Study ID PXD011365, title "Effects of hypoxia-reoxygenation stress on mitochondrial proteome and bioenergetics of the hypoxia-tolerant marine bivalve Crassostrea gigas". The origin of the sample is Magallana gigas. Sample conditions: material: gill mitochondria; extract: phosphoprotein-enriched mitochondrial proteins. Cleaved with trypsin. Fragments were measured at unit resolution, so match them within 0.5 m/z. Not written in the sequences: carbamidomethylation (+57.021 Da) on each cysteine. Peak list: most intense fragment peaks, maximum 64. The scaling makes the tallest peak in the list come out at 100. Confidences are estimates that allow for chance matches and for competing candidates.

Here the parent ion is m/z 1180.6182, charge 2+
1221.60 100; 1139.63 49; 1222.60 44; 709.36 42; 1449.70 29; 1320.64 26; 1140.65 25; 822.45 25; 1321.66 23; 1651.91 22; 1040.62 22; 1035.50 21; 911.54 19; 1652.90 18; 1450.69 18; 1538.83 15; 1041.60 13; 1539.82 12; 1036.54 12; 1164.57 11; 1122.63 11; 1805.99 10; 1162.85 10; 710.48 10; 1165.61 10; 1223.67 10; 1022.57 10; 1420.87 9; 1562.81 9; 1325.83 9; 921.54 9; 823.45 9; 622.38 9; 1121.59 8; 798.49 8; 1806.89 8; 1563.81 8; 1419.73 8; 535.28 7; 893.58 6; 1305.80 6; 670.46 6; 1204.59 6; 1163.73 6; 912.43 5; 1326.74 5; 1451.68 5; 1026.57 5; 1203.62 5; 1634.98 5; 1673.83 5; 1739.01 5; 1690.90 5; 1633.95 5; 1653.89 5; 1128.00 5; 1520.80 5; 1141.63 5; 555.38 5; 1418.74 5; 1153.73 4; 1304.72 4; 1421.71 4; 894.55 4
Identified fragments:
- 535.28: y5
- 622.38: y6 +S
- 709.36: y7 +S
- 822.45: y8 +I
- 921.54: y9 +V
- 1035.50: y10 +N
- 1164.57: y11 +E
- 1221.60: y12 +G
- 1320.64: y13 +V
- 1449.70: y14 +E
- 1562.81: y15 +L
- 1690.90: y16 +Q
- 1805.99: y17 +D
- 555.38: b5
- 670.46: b6 +D
- 798.49: b7 +Q
- 911.54: b8 +L
- 1040.62: b9 +E
- 1139.63: b10 +V
- 1325.83: b12 +GE
- 1538.83: b14 +NV
- 1651.91: b15 +I
- 1739.01: b16 +S
- 1203.62: y12-H2O
- 1204.59: y12-NH3
- 1673.83: y16-NH3
- 893.58: b8-H2O
- 1022.57: b9-H2O
- 1121.59: b10-H2O
- 1122.63: b10-NH3
- 1520.80: b14-H2O
- 1633.95: b15-H2O
- 710.48: y7 isotope
- 823.45: y8 isotope
- 912.43: b8 isotope
- 1036.54: y10 isotope
- 1041.60: b9 isotope
- 1140.65: b10 isotope
- 1165.61: y11 isotope
- 1222.60: y12 isotope
- 1321.66: y13 isotope
- 1326.74: b12 isotope
- 1450.69: y14 isotope
- 1539.82: b14 isotope
- 1563.81: y15 isotope
- 1652.90: b15 isotope
- 1806.89: y17 isotope
Call: VTQLLDQLEVGENVISSSVDSK - 99%
Mods: none; Share of listed intensity explained: 88%; Observed mass: 2359.222 Da